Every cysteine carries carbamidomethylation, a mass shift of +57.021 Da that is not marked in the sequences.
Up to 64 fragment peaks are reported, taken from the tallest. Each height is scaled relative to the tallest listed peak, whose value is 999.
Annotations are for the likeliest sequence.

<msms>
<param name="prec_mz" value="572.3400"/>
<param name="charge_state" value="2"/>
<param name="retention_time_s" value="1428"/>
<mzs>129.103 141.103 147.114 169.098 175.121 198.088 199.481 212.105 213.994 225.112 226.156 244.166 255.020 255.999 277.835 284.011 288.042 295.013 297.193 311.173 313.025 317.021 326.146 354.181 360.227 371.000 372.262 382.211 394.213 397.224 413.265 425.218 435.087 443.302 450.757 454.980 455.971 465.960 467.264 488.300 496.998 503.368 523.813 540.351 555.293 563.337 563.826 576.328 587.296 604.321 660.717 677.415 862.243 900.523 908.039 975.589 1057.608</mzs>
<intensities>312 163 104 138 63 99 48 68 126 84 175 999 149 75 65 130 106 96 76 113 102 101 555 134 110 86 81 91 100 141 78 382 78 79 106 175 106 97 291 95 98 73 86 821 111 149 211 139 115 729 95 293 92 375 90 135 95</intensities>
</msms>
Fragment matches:
- y1-H2O, 129.103
- a2, 141.103
- y1, 147.114
- b2, 169.098
- y2-H2O, 226.156
- y2, 244.166
- internal PAK, 297.193
- b4, 354.181
- y3, 372.262
- y4, 443.302
- b9++, 450.757
- b5, 467.264
- y9++, 488.300
- y10++, 523.813
- y5, 540.351
- parent-H2O++, 563.337
- parent-NH3++, 563.826
- a6, 576.328
- b6-NH3, 587.296
- b6, 604.321
- y6, 677.415
- b9, 900.523
- y9, 975.589
Leading candidate: PAANLHPAKPK
Estimated confidence: confident
Formula: C52H86N16O13
Calculated mass: 1142.6560 Da
Mass error: +8.2 ppm
Backbone bonds with an ion: 9 of 10
Source protein: DNA-dependent protein kinase catalytic subunit (PRKDC, P78527)
Residues: 608-618
Organism: Homo sapiens
Order taken from the database: A3-N4

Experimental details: The sample was prepared from Homo sapiens. Fragmentation | HCD.